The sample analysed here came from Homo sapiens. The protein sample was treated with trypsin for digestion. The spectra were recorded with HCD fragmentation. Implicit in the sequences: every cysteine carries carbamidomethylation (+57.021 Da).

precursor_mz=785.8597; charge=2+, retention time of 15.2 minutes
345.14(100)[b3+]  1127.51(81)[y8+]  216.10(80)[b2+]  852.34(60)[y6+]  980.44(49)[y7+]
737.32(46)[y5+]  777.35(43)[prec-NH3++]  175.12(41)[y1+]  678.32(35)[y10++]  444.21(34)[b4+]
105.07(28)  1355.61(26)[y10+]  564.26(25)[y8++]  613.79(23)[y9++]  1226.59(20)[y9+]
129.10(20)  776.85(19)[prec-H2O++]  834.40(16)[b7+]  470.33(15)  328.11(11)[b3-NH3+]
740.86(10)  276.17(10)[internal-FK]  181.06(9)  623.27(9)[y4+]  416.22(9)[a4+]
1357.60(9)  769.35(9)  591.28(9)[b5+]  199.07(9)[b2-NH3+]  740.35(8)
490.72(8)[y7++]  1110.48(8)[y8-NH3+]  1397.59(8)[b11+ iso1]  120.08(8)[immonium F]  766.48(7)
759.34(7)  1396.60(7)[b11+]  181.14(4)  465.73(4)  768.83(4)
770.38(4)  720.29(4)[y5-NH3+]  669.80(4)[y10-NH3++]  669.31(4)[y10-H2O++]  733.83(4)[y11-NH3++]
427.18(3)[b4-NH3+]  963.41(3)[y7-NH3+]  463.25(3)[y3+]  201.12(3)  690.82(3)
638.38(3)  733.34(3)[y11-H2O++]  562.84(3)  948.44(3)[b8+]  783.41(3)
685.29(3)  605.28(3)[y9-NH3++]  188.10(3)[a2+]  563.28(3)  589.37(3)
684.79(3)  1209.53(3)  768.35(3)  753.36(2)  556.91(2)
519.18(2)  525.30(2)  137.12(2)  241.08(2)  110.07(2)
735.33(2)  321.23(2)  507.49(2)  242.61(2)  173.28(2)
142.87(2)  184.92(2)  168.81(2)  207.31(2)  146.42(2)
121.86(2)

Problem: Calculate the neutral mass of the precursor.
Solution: 1569.705 Da, obtained as 2 × (m/z − 1.00728).

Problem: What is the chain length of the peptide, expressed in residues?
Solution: It has 12 residues.

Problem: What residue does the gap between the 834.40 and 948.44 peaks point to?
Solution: The spacing of 114.04 matches asparagine (N), whose residue mass is 114.04.

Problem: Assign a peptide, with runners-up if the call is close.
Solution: SQEVFKDNCCKR
Match confidence: 99%

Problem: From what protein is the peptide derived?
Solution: TNF receptor-associated factor 5 (TRAF5, O00463), residues 90 to 101.

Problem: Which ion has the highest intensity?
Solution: The peak at m/z 345.14 comes from b3+, that is, the first 3 residues (SQE), charge 1+.

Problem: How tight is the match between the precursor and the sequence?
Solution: With a calculated m/z of 785.8587, the error comes to +1.3 ppm.

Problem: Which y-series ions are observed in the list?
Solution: y1, y3, y4, y5, y6, y7, y8, y9 and y10.